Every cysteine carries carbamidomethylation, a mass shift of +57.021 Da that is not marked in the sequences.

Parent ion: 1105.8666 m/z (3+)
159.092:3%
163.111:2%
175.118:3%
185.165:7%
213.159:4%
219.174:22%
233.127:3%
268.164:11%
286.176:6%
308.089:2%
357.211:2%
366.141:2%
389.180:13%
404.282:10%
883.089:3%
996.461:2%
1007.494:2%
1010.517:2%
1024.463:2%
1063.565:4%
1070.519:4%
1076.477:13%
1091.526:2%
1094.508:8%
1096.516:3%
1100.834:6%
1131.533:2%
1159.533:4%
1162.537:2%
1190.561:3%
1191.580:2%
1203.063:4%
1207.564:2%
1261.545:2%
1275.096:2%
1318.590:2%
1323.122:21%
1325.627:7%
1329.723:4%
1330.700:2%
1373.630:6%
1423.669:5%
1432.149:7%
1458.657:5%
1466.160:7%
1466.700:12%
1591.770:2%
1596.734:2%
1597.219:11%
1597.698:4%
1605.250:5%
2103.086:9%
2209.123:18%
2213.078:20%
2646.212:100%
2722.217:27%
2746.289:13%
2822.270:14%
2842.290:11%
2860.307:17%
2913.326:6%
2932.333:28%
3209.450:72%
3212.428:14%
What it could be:
#1 VSVVANTPSGPVEAFDFDEYQPEMLEK(me)FR | doubtful
#2 VSVVANTPSGPVEAFDFDEYQPE(me)MLEKFR | doubtful
#3 VSVVANTPSGPVEAFDFDEYQPEMLE(me)KFR | doubtful
Same sequence; the site is what is uncertain.
Peaks accounted for under the best match:
159.092:3% ?
163.111:2% ?
175.118:3% y1
185.165:7% ?
213.159:4% ?
219.174:22% ?
233.127:3% ?
268.164:11% b3-H2O
286.176:6% b3
308.089:2% ?
357.211:2% ?
366.141:2% ?
389.180:13% ?
404.282:10% ?
883.089:3% ?
996.461:2% ?
1007.494:2% ?
1010.517:2% ?
1024.463:2% ?
1063.565:4% y8
1070.519:4% ?
1076.477:13% ?
1091.526:2% ?
1094.508:8% ?
1096.516:3% ?
1100.834:6% ?
1131.533:2% ?
1159.533:4% ?
1162.537:2% ?
1190.561:3% ?
1191.580:2% ?
1203.063:4% ?
1207.564:2% ?
1261.545:2% ?
1275.096:2% ?
1318.590:2% ?
1323.122:21% y22++
1325.627:7% ?
1329.723:4% ?
1330.700:2% ?
1373.630:6% y23++
1423.669:5% ?
1432.149:7% ?
1458.657:5% ?
1466.160:7% y25++
1466.700:12% y11-NH3
1591.770:2% ?
1596.734:2% ?
1597.219:11% ?
1597.698:4% ?
1605.250:5% ?
2103.086:9% ?
2209.123:18% ?
2213.078:20% ?
2646.212:100% ?
2722.217:27% ?
2746.289:13% y23
2822.270:14% ?
2842.290:11% y24-H2O
2860.307:17% y24
2913.326:6% y25-H2O
2932.333:28% ?
3209.450:72% ?
3212.428:14% ?

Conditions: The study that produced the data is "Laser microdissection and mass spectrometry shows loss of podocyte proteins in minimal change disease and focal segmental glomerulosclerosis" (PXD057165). The sample material stems from Homo sapiens. Sample details: material: kidney glomeruli (laser-microdissected, FFPE biopsy); clinical group: primary focal segmental glomerulosclerosis. The digesting enzyme was trypsin. Acquisition instrument: Q Exactive.